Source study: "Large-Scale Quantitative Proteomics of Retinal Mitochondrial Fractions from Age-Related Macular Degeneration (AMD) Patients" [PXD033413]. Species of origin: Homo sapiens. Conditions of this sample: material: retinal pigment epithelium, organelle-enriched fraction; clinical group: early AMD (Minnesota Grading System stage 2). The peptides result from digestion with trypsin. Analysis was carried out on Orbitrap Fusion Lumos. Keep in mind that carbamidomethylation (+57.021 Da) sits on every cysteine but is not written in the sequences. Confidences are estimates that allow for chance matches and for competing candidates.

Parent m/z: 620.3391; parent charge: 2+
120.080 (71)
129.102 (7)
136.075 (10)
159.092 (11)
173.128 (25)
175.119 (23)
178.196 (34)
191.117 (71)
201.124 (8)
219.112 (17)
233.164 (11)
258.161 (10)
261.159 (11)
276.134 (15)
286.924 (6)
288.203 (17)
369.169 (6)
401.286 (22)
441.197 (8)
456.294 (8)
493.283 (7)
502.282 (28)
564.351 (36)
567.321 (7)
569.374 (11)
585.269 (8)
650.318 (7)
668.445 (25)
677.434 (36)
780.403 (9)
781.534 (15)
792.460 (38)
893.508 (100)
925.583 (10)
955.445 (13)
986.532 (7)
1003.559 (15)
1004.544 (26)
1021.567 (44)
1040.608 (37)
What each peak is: imm(F) at 120.080 | imm(Y) at 136.075 | y1 at 175.119 | a2 at 191.117 | b2 at 219.112 | internal FQ at 276.134 | y2 at 288.203 | y3 at 401.286 | y8-H2O²⁺ at 502.282 | y4 at 564.351 | y5 at 677.434 | y6 at 792.460 | y7 at 893.508 | y8-H2O at 1003.559 | y8-NH3 at 1004.544 | y8 at 1021.567
Proposed sequence: AFQTDLYLLR
Conf.: firm, 99%
Elemental formula: C58H90N14O16; Calculated monoisotopic mass: 1238.6659 Da; Intensity explained: 65%; Backbone bonds with an ion: 8 of 9; Protein: BBSome complex member BBS1 (BBS1, Q8NFJ9); Residues: 451-460; Protein's organism: Homo sapiens
Probable second peptide in the scan: SIDGSIVLPLAR (2+, m/z 620.87): b2 at 201.124 | y4 at 456.294 | y5 at 569.374 | y6 at 668.445 | y7 at 781.534 | y9 at 925.583 | y10 at 1040.608